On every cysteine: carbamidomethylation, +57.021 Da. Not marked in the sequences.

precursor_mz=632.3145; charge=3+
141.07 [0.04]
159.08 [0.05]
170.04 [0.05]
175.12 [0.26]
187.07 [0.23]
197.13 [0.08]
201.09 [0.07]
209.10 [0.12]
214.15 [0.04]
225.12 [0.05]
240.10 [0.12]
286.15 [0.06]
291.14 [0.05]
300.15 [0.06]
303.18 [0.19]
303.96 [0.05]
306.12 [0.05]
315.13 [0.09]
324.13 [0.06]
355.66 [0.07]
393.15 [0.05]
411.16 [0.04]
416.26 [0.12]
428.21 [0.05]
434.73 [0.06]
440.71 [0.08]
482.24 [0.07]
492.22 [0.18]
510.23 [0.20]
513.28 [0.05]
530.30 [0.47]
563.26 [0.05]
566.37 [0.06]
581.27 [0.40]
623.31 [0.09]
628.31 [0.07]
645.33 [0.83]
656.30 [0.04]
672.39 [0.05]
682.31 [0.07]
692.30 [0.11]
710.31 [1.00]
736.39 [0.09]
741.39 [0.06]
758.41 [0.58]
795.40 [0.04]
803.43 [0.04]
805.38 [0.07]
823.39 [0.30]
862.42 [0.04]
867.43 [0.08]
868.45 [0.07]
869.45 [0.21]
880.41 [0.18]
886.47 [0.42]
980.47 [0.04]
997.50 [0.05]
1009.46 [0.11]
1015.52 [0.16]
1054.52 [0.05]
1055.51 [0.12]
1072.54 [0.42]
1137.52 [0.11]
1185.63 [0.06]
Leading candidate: HADSVAELGEQIDNLQR (confident, 99%)
Modifications: none
Elemental formula: C78H127N25O30
Calculated mass: 1893.9181 Da
Matched intensity: 87%
Bonds covered: 15 of 16
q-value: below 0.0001
Peak assignments: 175.12 y1, 303.18 y2, 416.26 y3, 530.30 y4, 645.33 y5, 758.41 y6, 886.47 y7, 1015.52 y8, 1072.54 y9, 209.10 b2, 324.13 b3, 411.16 b4, 510.23 b5, 581.27 b6, 291.14 b6++, 710.31 b7, 355.66 b7++, 823.39 b8, 880.41 b9, 440.71 b9++, 1009.46 b10, 1137.52 b11, 286.15 y2-NH3, 513.28 y4-NH3, 628.31 y5-NH3, 741.39 y6-NH3, 869.45 y7-NH3, 434.73 y7-H2O++, 997.50 y8-H2O, 1054.52 y9-H2O, 1055.51 y9-NH3, 306.12 b3-H2O, 393.15 b4-H2O, 492.22 b5-H2O, 563.26 b6-H2O, 692.30 b7-H2O, 805.38 b8-H2O, 482.24 a5, 795.40 a8, 159.08 internal AD-CO, 187.07 internal AD, 201.09 internal AE, 300.15 internal VAE, 315.13 internal GEQ, 428.21 internal LGEQ

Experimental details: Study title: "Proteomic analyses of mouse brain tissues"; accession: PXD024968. Taxonomy: Mus musculus. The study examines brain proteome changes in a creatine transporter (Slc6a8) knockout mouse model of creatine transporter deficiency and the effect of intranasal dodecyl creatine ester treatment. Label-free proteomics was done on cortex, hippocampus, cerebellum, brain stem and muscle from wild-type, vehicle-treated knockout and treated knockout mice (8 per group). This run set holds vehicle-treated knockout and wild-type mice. Peptides were produced with trypsin as the protease. For these measurements the instrument was Q Exactive HF and fragmentation was done by HCD.